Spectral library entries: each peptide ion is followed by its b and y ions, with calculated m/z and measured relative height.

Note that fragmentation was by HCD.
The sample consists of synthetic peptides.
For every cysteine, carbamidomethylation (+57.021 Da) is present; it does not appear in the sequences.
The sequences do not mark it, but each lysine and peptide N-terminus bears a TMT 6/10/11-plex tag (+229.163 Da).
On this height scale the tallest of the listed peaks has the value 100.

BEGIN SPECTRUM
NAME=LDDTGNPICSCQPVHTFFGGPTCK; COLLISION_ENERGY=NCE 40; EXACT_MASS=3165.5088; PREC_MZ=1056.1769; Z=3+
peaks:
343.254 | 13 "b1",
376.276 | 22 "y1",
458.281 | 21 "b2",
536.306 | 15 "y2",
573.308 | 38 "b3",
637.354 | 3 "y3",
674.356 | 12 "b4",
690.850 | 1 "y10^2",
731.377 | 19 "b5",
734.407 | 16 "y4",
791.428 | 15 "y5",
845.420 | 100 "b6",
848.450 | 26 "y6",
942.473 | 14 "b7",
995.518 | 16 "y7",
1055.557 | 18 "b8",
1142.587 | 11 "y8",
1215.588 | 4 "b9",
1243.634 | 9 "y9",
1302.620 | 3 "b10",
1380.693 | 5 "y10",
1462.650 | 2 "b11",
1590.709 | 2 "b12"
END SPECTRUM

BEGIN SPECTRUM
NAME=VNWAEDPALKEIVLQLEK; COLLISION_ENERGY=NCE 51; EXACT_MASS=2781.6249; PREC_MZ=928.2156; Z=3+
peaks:
329.239 | 75 "b1",
376.276 | 45 "y1",
443.282 | 100 "b2",
505.318 | 20 "y2",
618.402 | 16 "y3",
629.361 | 38 "b3",
700.398 | 23 "b4",
746.461 | 4 "y4",
829.441 | 16 "b5",
856.475 | 4 "b11^2",
859.545 | 7 "y5",
944.468 | 48 "b6",
958.613 | 4 "y6",
1041.520 | 4 "b7",
1112.557 | 6 "b8",
1225.641 | 3 "b9"
END SPECTRUM

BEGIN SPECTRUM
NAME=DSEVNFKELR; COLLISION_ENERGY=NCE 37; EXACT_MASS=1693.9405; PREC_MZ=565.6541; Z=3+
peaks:
175.119 | 49 "y1",
288.203 | 30 "y2",
345.197 | 19 "b1",
387.755 | 2 "y4^2",
417.246 | 4 "y3",
432.229 | 11 "b2",
461.290 | 6 "y5^2",
518.311 | 8 "y6^2",
561.272 | 60 "b3",
567.845 | 33 "y7^2",
632.367 | 7 "y8^2",
639.858 | 35 "b7^2",
660.340 | 25 "b4",
675.883 | 53 "y9^2",
704.380 | 100 "b8^2",
760.922 | 58 "b9^2",
774.383 | 27 "b5",
774.503 | 4 "y4",
921.452 | 7 "b6",
1035.615 | 9 "y6",
1134.683 | 3 "y7"
END SPECTRUM

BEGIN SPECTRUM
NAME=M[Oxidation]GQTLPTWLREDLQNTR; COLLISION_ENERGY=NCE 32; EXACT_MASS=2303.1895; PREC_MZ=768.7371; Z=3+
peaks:
175.119 | 41 "y1",
276.167 | 10 "y2",
377.206 | 4 "b1",
390.210 | 10 "y3",
516.265 | 4 "y8^2",
518.268 | 8 "y4",
562.286 | 6 "b3",
572.807 | 4 "y9^2",
631.352 | 100 "y5",
663.333 | 18 "b4",
665.847 | 8 "y10^2",
715.395 | 4 "b10^2",
746.379 | 18 "y6",
764.897 | 16 "y12^2",
776.417 | 18 "b5",
821.439 | 22 "y13^2",
837.430 | 10 "b12^2",
871.963 | 12 "y14^2",
875.422 | 25 "y7",
935.992 | 8 "y15^2",
964.503 | 57 "y16^2",
974.518 | 10 "b7"
END SPECTRUM

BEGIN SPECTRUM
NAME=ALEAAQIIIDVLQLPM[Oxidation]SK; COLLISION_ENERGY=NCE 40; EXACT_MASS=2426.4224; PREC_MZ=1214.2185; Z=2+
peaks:
301.207 | 33 "b1",
376.276 | 29 "y1",
414.291 | 27 "b2",
463.308 | 22 "y2",
543.334 | 51 "b3",
614.371 | 50 "b4",
685.408 | 49 "b5",
707.396 | 29 "y4",
813.467 | 100 "b6",
820.480 | 5 "y5",
926.551 | 62 "b7",
1039.635 | 34 "b8",
1152.719 | 18 "b9",
1267.746 | 35 "b10",
1366.814 | 15 "b11",
1479.898 | 9 "b12",
1607.957 | 4 "b13"
END SPECTRUM